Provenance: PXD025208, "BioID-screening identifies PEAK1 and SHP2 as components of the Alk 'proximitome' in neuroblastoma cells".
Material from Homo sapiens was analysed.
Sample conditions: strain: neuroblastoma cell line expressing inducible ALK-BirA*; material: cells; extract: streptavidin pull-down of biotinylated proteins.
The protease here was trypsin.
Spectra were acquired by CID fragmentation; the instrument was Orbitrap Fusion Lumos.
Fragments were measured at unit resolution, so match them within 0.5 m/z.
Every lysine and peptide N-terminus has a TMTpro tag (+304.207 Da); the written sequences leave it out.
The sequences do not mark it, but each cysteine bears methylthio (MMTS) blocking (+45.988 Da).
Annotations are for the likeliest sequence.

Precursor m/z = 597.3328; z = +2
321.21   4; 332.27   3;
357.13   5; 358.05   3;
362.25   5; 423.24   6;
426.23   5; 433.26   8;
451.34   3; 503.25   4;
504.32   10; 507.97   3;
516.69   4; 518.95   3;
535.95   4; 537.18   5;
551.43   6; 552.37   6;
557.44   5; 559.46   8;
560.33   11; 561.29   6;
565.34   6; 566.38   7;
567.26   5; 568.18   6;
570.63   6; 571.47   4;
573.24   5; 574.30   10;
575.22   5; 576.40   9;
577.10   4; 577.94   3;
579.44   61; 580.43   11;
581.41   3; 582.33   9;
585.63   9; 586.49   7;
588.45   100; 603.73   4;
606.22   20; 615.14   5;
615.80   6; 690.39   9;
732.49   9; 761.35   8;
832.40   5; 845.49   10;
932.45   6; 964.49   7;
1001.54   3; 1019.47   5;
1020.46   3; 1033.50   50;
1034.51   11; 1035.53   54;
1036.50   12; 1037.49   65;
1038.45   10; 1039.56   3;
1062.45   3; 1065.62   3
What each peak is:
y5 576.40
y7 690.39
y8 761.35
y9 832.40
b1 362.25
b2 433.26
b3 504.32
b6 732.49
b7 845.49
b8 932.45
b9 1019.47
b9-H2O 1001.54
p-H2O++ 588.45
b9 isotope 1020.46
Match: GAAGGNLSSR [0.99]
Molecular formula: C42[13C]7H85N15[15N]2O17; Monoisotopic mass: 1192.6485 Da; Error: +2.1 ppm; Intensity explained: 27%; Bonds covered: 8 of 9; Source protein: Paired amphipathic helix protein Sin3b (SIN3B, O75182); Protein's organism: Homo sapiens